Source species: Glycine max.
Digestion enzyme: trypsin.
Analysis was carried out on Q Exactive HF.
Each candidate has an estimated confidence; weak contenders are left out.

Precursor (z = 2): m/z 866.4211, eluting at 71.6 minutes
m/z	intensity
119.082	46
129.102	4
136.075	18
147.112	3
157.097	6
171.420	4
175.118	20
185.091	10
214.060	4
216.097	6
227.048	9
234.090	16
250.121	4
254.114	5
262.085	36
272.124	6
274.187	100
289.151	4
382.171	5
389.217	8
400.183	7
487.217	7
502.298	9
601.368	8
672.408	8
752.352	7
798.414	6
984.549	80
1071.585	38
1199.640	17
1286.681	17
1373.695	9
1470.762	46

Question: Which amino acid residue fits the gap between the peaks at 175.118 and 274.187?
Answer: The gap amounts to 99.069; the matching residue is valine (V) at residue mass 99.068.

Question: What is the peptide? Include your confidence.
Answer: TC(cam)PSSQSPNTAVLDVR (prob. 99%)

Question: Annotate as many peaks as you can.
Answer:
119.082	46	n/a
129.102	4	n/a
136.075	18	n/a
147.112	3	n/a
157.097	6	internal-PS-CO
171.420	4	n/a
175.118	20	y(1)
185.091	10	internal-PS
214.060	4	n/a
216.097	6	internal-SQ
227.048	9	n/a
234.090	16	a(2)
250.121	4	n/a
254.114	5	internal-PSS-H2O
262.085	36	b(2)
272.124	6	internal-PSS
274.187	100	y(2)
289.151	4	n/a
382.171	5	n/a
389.217	8	y(3)
400.183	7	internal-PSSQ
487.217	7	internal-PSSQS
502.298	9	y(4)
601.368	8	y(5)
672.408	8	y(6)
752.352	7	n/a
798.414	6	n/a
984.549	80	y(9)
1071.585	38	y(10)
1199.640	17	y(11)
1286.681	17	y(12)
1373.695	9	y(13)
1470.762	46	y(14)

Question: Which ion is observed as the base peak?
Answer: The peak at m/z 274.187 is the ion y(2), which here means the last 2 residues (VR), charge 1+.

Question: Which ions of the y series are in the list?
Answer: y1, y2, y3, y4, y5, y6, y9, y10, y11, y12, y13 and y14.